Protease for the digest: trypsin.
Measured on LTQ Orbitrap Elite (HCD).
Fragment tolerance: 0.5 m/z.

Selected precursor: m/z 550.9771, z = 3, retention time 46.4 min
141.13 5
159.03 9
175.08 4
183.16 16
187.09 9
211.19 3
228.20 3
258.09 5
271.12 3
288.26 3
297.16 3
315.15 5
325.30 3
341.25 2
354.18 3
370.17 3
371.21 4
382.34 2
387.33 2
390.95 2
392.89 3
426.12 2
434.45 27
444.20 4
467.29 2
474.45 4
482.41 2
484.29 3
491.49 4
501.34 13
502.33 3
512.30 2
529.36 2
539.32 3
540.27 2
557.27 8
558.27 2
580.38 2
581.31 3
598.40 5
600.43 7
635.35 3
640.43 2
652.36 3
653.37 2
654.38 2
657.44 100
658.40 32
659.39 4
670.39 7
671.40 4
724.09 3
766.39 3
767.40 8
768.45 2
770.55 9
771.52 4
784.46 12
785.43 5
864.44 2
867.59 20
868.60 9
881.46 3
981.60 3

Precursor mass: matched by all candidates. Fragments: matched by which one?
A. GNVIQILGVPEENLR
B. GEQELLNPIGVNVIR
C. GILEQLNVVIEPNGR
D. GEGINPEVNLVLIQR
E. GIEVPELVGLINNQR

B

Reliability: 0.99
Labelled peaks: 175.08: y1 | 288.26: y2 | 387.33: y3 | 501.34: y4 | 600.43: y5 | 657.44: y6 | 770.55: y7 | 867.59: y8 | 434.45: y8^2 | 981.60: y9 | 491.49: y9^2 | 187.09: b2 | 315.15: b3 | 444.20: b4 | 557.27: b5 | 670.39: b6 | 784.46: b7 | 881.46: b8 | 484.29: y4-NH3 | 640.43: y6-NH3 | 297.16: b3-H2O | 652.36: b6-H2O | 766.39: b7-H2O | 767.40: b7-NH3 | 159.03: a2 | 502.33: y4+i | 558.27: b5+i | 658.40: y6+i | 671.40: b6+i | 768.45: b7-NH3+i | 771.52: y7+i | 785.43: b7+i | 868.60: y8+i